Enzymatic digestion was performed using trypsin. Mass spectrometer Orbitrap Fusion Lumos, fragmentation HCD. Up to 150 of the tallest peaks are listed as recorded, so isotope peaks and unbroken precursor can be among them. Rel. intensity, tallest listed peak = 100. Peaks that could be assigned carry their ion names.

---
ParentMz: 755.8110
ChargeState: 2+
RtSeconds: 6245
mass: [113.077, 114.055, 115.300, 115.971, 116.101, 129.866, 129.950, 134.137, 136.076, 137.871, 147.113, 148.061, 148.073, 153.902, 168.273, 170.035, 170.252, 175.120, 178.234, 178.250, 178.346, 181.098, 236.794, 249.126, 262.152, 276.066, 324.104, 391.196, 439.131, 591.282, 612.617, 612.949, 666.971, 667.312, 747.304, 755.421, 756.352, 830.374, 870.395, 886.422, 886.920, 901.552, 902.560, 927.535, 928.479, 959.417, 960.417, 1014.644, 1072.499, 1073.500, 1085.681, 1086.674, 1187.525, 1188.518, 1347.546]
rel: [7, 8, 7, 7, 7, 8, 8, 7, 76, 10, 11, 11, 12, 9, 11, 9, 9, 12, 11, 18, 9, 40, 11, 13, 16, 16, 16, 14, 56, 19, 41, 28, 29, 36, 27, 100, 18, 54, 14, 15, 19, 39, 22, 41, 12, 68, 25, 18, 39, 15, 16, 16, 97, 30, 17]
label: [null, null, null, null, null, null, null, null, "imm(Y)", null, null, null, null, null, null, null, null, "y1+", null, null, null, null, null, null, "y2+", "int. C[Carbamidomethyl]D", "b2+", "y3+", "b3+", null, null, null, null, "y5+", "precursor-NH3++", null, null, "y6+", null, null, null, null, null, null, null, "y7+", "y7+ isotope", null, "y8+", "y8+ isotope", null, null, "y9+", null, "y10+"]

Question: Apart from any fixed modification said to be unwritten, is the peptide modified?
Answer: Yes. Modification(s): carbamidomethylation on C2.

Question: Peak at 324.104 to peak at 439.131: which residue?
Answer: Gap of 115.027 observed, consistent with residue mass 115.027 for aspartate (D).

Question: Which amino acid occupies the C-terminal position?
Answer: Arginine, symbol R.

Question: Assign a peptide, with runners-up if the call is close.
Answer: YC[Carbamidomethyl]DIEYFEESR
Match confidence: 99%

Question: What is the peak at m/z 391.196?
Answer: The ion observed at m/z 391.196 is y3+. It represents the last 3 residues (ESR), charge 1+.

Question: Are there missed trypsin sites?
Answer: Missed cleavages: none.

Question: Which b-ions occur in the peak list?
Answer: b2 and b3.

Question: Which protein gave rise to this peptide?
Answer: Protein disulfide isomerase crld-1 (crld-1, Q19267), residues 189 to 199.